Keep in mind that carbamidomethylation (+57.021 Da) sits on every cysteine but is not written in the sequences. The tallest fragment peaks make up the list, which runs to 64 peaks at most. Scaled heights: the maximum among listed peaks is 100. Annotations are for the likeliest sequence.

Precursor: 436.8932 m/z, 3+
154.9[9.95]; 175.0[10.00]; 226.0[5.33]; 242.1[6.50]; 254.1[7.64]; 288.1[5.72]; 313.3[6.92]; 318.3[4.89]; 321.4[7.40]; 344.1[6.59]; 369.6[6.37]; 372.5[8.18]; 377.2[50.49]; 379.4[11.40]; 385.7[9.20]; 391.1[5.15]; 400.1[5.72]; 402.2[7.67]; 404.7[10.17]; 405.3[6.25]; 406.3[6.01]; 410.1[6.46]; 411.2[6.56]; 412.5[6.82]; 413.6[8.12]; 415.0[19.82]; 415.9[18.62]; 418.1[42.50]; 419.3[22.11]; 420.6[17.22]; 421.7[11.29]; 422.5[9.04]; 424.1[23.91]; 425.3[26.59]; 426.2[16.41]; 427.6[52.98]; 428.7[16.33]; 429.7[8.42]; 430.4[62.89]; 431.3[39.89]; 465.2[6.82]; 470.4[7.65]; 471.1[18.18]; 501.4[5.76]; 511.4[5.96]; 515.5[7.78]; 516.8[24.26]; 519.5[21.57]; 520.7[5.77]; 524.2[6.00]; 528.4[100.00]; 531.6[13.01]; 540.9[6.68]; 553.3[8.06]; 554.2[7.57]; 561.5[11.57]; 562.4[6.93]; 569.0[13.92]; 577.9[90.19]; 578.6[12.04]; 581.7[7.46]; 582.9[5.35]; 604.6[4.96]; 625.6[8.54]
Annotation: 175.0 y1, 511.4 y4, 420.6 y7++, 471.1 y8++, 528.4 y9++, 577.9 y10++, 385.7 y10+++, 418.1 y11+++, 154.9 b2, 254.1 b3
Match: GPVDTTLNQAHR
Est. probability: 95%
Next best: none found
Mods: none; Chemical formula: C54H89N19O19; Calculated monoisotopic mass: 1307.6582 Da; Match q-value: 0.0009; From protein: VASt domain-containing protein (Tb11.01.7530, Q381J9); Neutral mass: 1307.658 Da; Residues whose order the peaks leave open: T6-N8, Q9-H11

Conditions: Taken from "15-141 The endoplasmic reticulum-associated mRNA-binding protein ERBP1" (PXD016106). The origin of the sample is Trypanosoma brucei. The sample: material: bloodstream-form cells, affinity-purified protein complexes; extract: tandem affinity purification eluate. Protease: trypsin. The mass spectrometer used was LTQ Orbitrap, with CID as the fragmentation method. Fragments were measured at unit resolution, so match them within 0.5 m/z.